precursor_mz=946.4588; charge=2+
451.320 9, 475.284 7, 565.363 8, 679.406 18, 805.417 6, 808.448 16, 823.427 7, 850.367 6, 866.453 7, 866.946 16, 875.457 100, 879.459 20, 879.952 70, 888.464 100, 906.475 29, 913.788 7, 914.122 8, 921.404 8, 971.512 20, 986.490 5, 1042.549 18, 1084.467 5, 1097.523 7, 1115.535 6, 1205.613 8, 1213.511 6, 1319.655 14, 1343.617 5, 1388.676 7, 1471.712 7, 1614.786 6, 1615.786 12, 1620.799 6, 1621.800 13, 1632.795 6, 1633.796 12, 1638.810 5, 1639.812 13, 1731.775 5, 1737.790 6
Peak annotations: 451.320: y1 | 565.363: y2 | 679.406: y3 | 808.448: y4 | 971.512: y5 | 1042.549: y6 | 1205.613: y7 | 1319.655: y8 | 850.367: b4 | 921.404: b5 | 1084.467: b6 | 1213.511: b7 | 1388.676: y9-H3PO4 | 475.284: b2-H3PO4 | 823.427: b5-H3PO4 | 986.490: b6-H3PO4 | 1115.535: b7-H3PO4 | 1343.617: b9-H3PO4
Candidate peptides:
  [TMTpro]-TS[Phospho]NYAYENNK[TMTpro], 90%
  [TMTpro]-T[Phospho]SNYAYENNK[TMTpro], 10%
Too few site-determining ions to place the modification firmly.
Formula: C67[13C]14H125N16[15N]4O29P
Calculated monoisotopic mass: 1890.9010 Da
Precursor error: +1.1 ppm
Source protein: J domain-containing protein (PF3D7_1142100, Q8IHU4)
Organism: Plasmodium falciparum
Residues the ladder does not order: T1-S2

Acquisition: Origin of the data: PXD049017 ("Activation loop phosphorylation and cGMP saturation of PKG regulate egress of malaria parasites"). Organism(s): Plasmodium falciparum 3D7. The study examines how stimulation loop phosphorylation (T695) and cGMP binding regulate the Plasmodium falciparum cGMP-dependent protein kinase PKG during egress. Schizonts from a PKG-GFP control line and rapamycin-treated T695A and T695E mutant lines were synchronised with compound 2, released for 15 minutes, and profiled by TMTpro 18-plex phosphoproteomics. All conditions are mixed in each run. Recorded for this sample: strain: 3D7; material: schizonts; treatment: compound 2 for 2 h then washout for 15 min; extract: phosphopeptides (SMOAC TiO2 and Fe-NTA), high pH reversed-phase fraction; tmt mix: PKG-GFP control, pkg T695A and pkg T695E lines (rapamycin treated), 3 biological x 2 technical replicates; fraction: 4. Protein digestion was performed with trypsin. Acquisition: CID on Orbitrap Eclipse.